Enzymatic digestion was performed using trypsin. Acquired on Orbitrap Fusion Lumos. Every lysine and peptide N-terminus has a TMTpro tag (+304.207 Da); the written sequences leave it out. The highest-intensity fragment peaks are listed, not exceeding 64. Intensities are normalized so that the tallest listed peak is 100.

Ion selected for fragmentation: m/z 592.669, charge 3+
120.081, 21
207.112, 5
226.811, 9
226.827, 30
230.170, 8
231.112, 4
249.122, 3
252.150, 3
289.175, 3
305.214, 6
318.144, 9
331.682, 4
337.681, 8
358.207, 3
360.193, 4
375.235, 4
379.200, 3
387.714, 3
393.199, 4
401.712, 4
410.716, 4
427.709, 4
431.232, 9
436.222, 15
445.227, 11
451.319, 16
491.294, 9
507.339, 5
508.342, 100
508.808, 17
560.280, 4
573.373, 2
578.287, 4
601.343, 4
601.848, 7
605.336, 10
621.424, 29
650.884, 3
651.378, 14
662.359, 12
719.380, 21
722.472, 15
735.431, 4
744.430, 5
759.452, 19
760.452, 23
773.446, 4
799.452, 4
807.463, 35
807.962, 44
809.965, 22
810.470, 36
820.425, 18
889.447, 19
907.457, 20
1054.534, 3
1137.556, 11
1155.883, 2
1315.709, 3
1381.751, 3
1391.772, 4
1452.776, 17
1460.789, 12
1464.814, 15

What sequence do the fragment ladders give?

The precursor ion at m/z 592.669 carries charge 3+, so its neutral mass is 1774.985 Da.

The y ions, taken from the C-terminus, build up from water plus a proton (19.018):
y1 451.319: +432.301 = K(+304.21)
y2 508.342: +57.023 = G
y3 621.424: +113.082 = L/I
y4 722.472: +101.048 = T
What remains between the final y ion and the whole peptide (MH+)? 1053.52 = an unresolved gap

b ladder as read from the N-terminus, with a proton (1.007) as the base:
b1 491.294: +490.287 = W with the terminal +304.21
b2 605.336: +114.042 = N
b3 662.359: +57.023 = G
b4 719.380: +57.021 = G
b5 820.425: +101.045 = T
b6 907.457: +87.032 = S
b7 1054.534: +147.077 = F

matched_peptide = WNGGTSFTLGK; calculated_mass = 1774.986 Da. The mass differences alone cannot distinguish L from I.

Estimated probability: 0.99
Marked peaks: y1 = 451.319, y2 = 508.342, y3 = 621.424, y4 = 722.472, b1 = 491.294, b2 = 605.336, b3 = 662.359, b4 = 719.380, b5 = 820.425, b6 = 907.457, b7 = 1054.534, b6-H2O = 889.447, b8-H2O = 1137.556, immonium F = 120.081, cleaved tag = 305.214